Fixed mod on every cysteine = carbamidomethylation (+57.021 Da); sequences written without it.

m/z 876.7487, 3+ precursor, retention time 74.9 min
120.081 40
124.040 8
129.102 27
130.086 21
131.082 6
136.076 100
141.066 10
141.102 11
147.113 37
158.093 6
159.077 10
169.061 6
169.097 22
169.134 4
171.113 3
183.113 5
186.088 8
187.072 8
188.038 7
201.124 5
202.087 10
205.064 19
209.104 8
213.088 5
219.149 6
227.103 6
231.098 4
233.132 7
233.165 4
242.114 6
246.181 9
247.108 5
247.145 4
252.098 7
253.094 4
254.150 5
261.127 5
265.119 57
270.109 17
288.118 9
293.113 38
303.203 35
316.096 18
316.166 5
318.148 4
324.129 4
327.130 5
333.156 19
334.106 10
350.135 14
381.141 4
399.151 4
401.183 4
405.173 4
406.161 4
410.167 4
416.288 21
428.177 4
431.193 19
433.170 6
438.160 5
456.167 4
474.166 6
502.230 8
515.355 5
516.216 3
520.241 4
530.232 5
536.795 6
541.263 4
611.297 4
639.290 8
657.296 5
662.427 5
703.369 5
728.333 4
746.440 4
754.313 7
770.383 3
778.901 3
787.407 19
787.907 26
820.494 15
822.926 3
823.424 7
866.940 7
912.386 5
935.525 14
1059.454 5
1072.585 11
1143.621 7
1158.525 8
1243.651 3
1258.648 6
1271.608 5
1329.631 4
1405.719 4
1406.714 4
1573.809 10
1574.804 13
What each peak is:
y1	147.113
y2	246.181
y3	303.203
y4	416.288
y5	515.355
y6	662.427
y8	820.494
y9	935.525
y10	1072.585
y10^2+	536.795
y11	1143.621
y12	1258.648
y13	1405.719
y13^2+	703.369
y15	1573.809
y15^2+	787.407
y16^2+	822.926
b2	293.113
b3	350.135
y1-18	129.102
y1-17	130.086
y7-17	746.440
y15-17^2+	778.901
b4-18	433.170
a2	265.119
GT-28 internal	131.082
GT-18 internal	141.066
AP-28 internal	141.102
GT internal	159.077
EG-18 internal	169.061
AP internal	169.097
IG internal	171.113
IS-18 internal	183.113
EG internal	187.072
IS internal	201.124
GM(+15.99) internal	205.064
AH internal	209.104
TE-18 internal	213.088
FV-28 internal	219.149
TE internal	231.098
M(+15.99)I-28 internal	233.132
FV internal	247.145
HN(+0.98) internal	253.094
M(+15.99)I internal	261.127
EGT-18 internal	270.109
EGT internal	288.118
EGM(+15.99)-18 internal	316.096
PAF internal	316.166
GM(+15.99)I internal	318.148
DAH internal	324.129
EGM(+15.99) internal	334.106
PAFD internal	431.193
PAFDA internal	502.230
PAFDAH internal	639.290
immonium F	120.081
immonium Y	136.076
y15^2+ isotope	787.907
y16^2+ isotope	823.424
y13 isotope	1406.714
y15 isotope	1574.804
Best match: YEGTEGM(+15.99)ISAPAFDAHN(+0.98)GTFVIGVK
Assignment confidence: high
Modifications: oxidation on M7 and deamidation on N17
Formula: C117H174N28O39S
Calculated monoisotopic mass: 2627.2214 Da
Precursor error: +1.1 ppm
Share of listed intensity explained: 79%
From protein: Major outer sheath protein (TDE_0405, F7IWF6)
Location: 516-540
Organism: Treponema denticola
Observed mass: 2627.224 Da

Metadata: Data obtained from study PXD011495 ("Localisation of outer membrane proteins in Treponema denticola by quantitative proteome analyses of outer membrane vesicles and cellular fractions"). Sample origin: Treponema denticola ATCC 35405. Experimental condition: strain: ATCC 35405. Digestion enzyme: trypsin. Instrument: Q Exactive; fragmentation: HCD.